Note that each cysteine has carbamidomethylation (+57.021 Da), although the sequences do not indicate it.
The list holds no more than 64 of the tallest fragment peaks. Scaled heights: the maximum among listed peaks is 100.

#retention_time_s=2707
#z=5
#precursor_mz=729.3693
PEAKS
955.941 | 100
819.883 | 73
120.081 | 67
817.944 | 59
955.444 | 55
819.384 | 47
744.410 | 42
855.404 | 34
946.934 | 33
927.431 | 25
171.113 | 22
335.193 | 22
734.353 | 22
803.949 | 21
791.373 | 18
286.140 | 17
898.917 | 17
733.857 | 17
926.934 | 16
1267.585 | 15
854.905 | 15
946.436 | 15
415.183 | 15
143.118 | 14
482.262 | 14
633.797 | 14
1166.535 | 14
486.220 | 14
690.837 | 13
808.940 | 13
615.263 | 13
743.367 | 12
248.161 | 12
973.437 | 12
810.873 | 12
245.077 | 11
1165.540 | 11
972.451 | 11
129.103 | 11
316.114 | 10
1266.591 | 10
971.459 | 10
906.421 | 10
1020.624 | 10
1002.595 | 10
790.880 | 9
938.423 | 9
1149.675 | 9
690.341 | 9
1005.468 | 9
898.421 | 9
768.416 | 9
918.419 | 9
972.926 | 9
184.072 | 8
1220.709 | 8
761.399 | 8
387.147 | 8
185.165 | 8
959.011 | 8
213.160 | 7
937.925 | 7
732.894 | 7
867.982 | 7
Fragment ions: 120.08 [imm. F]; 129.10 [y1-H2O]; 143.12 [a2]; 171.11 [b2]; 185.17 [int LV-CO]; 213.16 [int LV]; 245.08 [int DE]; 248.16 [y2]; 286.14 [b3]; 316.11 [int ADE]; 335.19 [y3]; 415.18 [b4]; 482.26 [y4]; 486.22 [b5]; 615.26 [b6]; 633.80 [y11 2+]; 690.34 [y12 2+]; 690.84 [y12 2+ isotope]; 733.86 [y13 2+]; 734.35 [y13 2+ isotope]; 744.41 [b14 2+]; 790.88 [y14 2+]; 808.94 [b15-H2O 2+]; 810.87 [y15-NH3 2+]; 817.94 [b15 2+]; 819.38 [y15 2+]; 819.88 [y15 2+ isotope]; 854.91 [y16 2+]; 898.42 [y17 2+]; 898.92 [y17 2+ isotope]; 906.42 [b8]; 918.42 [y18-NH3 2+]; 926.93 [y18 2+]; 927.43 [y18 2+ isotope]; 946.44 [y19-H2O 2+]; 946.93 [y19-NH3 2+]; 955.44 [y19 2+]; 955.94 [y19 2+ isotope]; 959.01 [b19-H2O 2+]; 971.46 [y8]; 1165.54 [y10]; 1166.54 [y10 isotope]; 1266.59 [y11]; 1267.59 [y11 isotope]
Peptide: VADEAEKYKLVLGAFVGGSAGNSLTGHNNNFFSTK, probability 0.99
Chemical formula: C162H248N44O52
Error: -0.4 ppm
Backbone bonds with an ion: 22 of 34
From protein: Ficolin-1 (FCN1, O00602)
Position in protein: 225-259
Species: Homo sapiens
Measured neutral mass: 3641.810 Da
Order not fixed by the main ion series: V1-A2, K7-Y8, K9-A14, G26-H27, N28-F31, T34-K35

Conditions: Organism of origin: Homo sapiens. The protease here was trypsin. Ion dissociation was performed by HCD.